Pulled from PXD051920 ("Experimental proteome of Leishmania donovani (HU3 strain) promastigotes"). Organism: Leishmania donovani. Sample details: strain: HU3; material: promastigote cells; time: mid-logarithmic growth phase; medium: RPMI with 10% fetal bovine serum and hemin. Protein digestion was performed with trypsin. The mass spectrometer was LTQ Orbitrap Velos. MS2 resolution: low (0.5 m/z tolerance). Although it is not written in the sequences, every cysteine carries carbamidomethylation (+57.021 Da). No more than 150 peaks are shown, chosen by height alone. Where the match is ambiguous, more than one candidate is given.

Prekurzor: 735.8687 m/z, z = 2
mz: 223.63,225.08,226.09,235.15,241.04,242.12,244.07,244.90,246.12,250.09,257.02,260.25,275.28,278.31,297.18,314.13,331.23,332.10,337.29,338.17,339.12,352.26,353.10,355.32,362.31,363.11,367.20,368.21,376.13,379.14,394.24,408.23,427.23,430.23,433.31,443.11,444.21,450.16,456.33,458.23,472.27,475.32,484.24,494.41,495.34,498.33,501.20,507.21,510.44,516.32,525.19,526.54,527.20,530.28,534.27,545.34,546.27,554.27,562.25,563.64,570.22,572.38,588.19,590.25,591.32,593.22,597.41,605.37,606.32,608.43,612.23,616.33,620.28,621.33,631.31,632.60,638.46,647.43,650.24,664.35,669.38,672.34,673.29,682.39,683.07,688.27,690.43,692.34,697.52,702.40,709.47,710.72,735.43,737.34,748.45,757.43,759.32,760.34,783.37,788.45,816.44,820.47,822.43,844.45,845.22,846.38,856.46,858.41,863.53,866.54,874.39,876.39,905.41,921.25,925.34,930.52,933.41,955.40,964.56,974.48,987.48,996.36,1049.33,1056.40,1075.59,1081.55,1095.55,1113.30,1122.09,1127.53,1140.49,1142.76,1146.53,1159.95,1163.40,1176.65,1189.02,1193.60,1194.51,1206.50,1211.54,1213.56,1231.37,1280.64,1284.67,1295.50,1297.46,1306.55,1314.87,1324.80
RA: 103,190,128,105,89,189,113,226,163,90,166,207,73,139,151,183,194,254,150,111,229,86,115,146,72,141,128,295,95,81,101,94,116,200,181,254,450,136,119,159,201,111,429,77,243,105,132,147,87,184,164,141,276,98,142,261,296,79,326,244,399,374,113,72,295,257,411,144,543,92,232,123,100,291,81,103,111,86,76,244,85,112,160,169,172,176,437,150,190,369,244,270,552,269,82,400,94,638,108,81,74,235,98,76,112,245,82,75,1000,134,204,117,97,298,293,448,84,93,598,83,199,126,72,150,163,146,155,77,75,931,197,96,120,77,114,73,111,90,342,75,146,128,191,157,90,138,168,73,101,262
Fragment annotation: 260.25 y2 +IK, 484.24 y4 +SH, 597.41 y5 +I, 863.53 y7 +EH, 964.56 y8 +T, 1127.53 y9 +Y, 507.21 b4, 608.43 b5 +T, 874.39 b7 +EH, 987.48 b8 +I, 494.41 b8^2, 1211.54 b10 +SH, 606.32 b10^2, 590.25 b5-H2O, 1193.60 b10-H2O, 1306.55 b11-H2O
Candidates:
* DDIYTEHISHIK (99%)
Mods: none | Calculated mass: 1469.7151 Da | Precursor mass error: +5.3 ppm | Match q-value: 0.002 | Order not shown by the fragments: D1-I3, E6-H7, S9-H10, I11-K12